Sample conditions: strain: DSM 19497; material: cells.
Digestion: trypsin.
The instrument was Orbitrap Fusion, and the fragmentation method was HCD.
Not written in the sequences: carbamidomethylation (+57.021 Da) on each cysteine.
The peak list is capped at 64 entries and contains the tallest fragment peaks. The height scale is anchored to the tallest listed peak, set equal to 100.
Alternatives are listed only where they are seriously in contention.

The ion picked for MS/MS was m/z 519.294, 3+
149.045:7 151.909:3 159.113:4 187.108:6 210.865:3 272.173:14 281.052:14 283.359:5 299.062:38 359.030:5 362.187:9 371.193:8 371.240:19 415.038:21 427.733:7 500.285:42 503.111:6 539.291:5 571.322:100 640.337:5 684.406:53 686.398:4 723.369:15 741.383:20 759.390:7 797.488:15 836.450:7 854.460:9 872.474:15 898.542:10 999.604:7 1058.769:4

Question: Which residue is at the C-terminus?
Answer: It is arginine (R).

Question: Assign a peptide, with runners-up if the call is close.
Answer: VSAGELTTLIAEVPR [99%]

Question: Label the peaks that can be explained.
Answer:
272.173,y2 +PR
371.240,y3 +V
500.285,y4 +E
571.322,y5 +A
684.406,y6 +I
797.488,y7 +L
898.542,y8 +T
187.108,b2 +VS
759.390,b8
872.474,b9 +L
640.337,b7-H2O
741.383,b8-H2O
854.460,b9-H2O
159.113,a2
371.193,int(AGEL)

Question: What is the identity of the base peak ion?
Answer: The identity of the m/z 571.322 peak is y5: the last 5 residues (AEVPR), charge 1+.

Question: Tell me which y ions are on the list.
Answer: y2, y3, y4, y5, y6, y7 and y8.

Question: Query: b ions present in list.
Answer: b2, b8 and b9.

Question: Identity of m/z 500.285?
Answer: Assignment for m/z 500.285: y4, i.e. the last 4 residues (EVPR), charge 1+.